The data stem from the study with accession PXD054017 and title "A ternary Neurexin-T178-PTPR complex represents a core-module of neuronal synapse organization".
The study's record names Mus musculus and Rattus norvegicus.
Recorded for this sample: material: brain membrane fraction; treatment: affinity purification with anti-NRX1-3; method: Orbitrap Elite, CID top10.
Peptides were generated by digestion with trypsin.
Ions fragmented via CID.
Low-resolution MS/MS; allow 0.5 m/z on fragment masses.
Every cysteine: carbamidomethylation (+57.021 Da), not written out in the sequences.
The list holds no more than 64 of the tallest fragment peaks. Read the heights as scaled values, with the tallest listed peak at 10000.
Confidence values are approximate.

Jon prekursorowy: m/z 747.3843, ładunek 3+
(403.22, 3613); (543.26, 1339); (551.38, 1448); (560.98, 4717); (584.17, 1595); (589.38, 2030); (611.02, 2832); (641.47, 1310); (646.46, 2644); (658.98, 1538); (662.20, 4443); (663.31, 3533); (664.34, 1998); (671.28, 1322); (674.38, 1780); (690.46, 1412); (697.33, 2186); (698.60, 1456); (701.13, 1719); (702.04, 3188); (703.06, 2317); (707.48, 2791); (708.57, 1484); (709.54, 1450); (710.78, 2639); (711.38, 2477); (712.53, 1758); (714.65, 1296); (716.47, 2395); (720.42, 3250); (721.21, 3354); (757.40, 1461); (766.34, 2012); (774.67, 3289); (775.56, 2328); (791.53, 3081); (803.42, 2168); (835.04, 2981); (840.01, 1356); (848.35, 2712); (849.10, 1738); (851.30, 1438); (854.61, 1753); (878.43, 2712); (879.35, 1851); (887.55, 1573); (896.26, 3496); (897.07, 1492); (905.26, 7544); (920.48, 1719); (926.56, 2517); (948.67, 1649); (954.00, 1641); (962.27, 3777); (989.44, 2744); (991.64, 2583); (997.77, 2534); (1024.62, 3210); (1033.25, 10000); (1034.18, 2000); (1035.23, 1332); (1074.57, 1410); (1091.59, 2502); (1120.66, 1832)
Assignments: none made
Shortlist: no peptide assigned